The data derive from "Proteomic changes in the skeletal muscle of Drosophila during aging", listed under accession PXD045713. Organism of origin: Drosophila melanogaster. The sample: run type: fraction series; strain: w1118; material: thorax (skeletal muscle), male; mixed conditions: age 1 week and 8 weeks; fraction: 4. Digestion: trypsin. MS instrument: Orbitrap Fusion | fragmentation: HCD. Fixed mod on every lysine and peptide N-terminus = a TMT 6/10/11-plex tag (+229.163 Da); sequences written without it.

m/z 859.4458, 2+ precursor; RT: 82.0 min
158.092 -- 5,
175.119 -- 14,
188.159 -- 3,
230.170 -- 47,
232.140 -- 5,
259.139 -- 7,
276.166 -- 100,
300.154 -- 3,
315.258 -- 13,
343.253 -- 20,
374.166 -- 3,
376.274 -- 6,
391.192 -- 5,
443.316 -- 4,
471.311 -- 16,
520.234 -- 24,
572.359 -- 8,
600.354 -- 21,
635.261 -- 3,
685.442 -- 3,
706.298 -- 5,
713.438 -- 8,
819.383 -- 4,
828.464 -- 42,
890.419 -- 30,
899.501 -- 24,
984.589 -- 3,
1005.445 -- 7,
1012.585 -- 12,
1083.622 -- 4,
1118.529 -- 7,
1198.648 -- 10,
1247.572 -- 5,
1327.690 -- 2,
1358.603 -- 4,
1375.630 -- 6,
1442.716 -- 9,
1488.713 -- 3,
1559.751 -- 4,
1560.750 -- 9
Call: LQELDALADEDTR, probability 99%
Modified residues: only the fixed ones; Chemical formula: C69[13C]4H121N18[15N]O28; Theoretical neutral mass: 1716.8733 Da; Error: +2.2 ppm; Intensity explained: 94%; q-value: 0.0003; Precursor neutral mass: 1716.877 Da; Order taken from the database: none
Matched peaks:
158.092,y1-17
175.119,y1
230.170,whole tag
259.139,y2-17
276.166,y2
300.154,LDA internal
315.258,a1
343.253,b1
374.166,y3-17
391.192,y3
443.316,a2
471.311,b2
520.234,y4
572.359,a3
600.354,b3
635.261,y5
685.442,a4
706.298,y6
713.438,b4
819.383,y7
828.464,b5
890.419,y8
899.501,b6
984.589,a7
1005.445,y9
1012.585,b7
1083.622,b8
1118.529,y10
1198.648,b9
1247.572,y11
1327.690,b10
1358.603,y12-17
1375.630,y12
1442.716,b11